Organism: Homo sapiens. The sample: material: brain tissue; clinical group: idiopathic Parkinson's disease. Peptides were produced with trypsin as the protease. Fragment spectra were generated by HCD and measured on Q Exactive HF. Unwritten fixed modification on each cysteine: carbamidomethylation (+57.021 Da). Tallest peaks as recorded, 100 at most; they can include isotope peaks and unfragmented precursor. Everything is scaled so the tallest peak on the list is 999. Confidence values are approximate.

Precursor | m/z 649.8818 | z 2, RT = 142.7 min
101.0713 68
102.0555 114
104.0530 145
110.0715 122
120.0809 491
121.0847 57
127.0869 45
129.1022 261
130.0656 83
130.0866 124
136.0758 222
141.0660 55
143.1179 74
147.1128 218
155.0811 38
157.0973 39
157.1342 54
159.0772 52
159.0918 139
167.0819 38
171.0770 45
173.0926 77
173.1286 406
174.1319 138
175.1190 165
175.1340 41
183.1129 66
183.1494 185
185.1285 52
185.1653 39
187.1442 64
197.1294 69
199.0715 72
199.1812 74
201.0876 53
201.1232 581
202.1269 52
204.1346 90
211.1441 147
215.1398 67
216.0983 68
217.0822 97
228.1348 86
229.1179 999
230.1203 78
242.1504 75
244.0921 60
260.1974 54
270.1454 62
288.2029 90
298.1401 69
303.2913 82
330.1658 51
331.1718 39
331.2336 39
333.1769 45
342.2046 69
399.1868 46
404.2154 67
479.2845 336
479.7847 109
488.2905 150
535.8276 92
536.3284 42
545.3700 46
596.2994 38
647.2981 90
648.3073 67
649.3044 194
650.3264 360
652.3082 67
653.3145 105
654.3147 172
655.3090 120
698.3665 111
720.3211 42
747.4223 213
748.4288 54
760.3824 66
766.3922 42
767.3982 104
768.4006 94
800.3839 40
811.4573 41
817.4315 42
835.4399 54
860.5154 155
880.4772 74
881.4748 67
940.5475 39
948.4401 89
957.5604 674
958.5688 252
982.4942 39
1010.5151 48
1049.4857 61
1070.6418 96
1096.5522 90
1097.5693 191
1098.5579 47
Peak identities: y1 = 147.1128, y2 = 260.1974, y3 = 331.2336, y5 = 545.3700, y7 = 747.4223, y8 = 860.5154, y9 = 957.5604, y9^2+ = 479.2845, y10 = 1070.6418, y10^2+ = 535.8276, b2 = 229.1179, b3 = 342.2046, y1-H2O = 129.1022, y1-NH3 = 130.0866, y9-NH3 = 940.5475, a2 = 201.1232, internal DTL = 330.1658, immonium E = 102.0555, a2 M+1 = 202.1269, b2 M+1 = 230.1203, y9^2+ M+1 = 479.7847, y10^2+ M+1 = 536.3284, y7 M+1 = 748.4288, y9 M+1 = 958.5688
Proposed sequence: VELPLSDTLAIK, probability 0.99
Modifications: none; Formula: C59H103N13O19; Calculated monoisotopic mass: 1297.7493 Da; Error: -0.2 ppm; Bonds covered: 8 of 11; Protein: ATP-binding cassette sub-family D member 2 (ABCD2, Q9UBJ2); Position in protein: 457-468; Taxon: Homo sapiens